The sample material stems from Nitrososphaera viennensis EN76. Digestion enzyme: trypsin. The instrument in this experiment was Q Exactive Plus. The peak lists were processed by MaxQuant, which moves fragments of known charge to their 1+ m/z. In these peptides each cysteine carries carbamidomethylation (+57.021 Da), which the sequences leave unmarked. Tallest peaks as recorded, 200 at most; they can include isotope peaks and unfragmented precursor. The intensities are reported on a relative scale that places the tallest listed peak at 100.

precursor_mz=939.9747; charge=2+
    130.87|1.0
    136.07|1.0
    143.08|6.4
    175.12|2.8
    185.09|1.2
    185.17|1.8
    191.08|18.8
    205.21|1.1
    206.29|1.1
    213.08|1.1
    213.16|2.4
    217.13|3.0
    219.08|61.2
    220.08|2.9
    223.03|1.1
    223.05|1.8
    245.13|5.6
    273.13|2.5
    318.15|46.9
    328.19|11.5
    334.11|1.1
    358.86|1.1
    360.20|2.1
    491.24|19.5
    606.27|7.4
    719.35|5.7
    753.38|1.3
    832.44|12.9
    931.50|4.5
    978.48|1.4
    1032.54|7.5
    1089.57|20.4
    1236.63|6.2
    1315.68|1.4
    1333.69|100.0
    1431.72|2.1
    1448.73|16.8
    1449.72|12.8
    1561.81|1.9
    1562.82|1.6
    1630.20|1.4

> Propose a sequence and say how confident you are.
SMVIDPFGTVLLDMGQR
Confidence: 0.99
Could also be: nothing close

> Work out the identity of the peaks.
mz,ion
175.12,y1
360.20,y3
491.24,y4
606.27,y5
719.35,y6
832.44,y7
931.50,y8
1089.57,y10
1236.63,y11
1333.69,y12
1448.73,y13
1561.81,y14
219.08,b2
318.15,b3
1315.68,y12-H2O
191.08,a2
185.17,internal VI-CO
213.16,internal VI
217.13,internal PF-CO
245.13,internal PF
328.19,internal VID
220.08,b2 13C
1449.72,y13 13C
1562.82,y14 13C

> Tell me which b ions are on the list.
b2 and b3.

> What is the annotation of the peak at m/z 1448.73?
Peak m/z 1448.73 -> y13: the last 13 residues (DPFGTVLLDMGQR), charge 1+.

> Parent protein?
Putative carbon-nitrogen hydrolase (NVIE_020370, A0A060HI87), residues 217 to 233.

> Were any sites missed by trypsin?
No, none.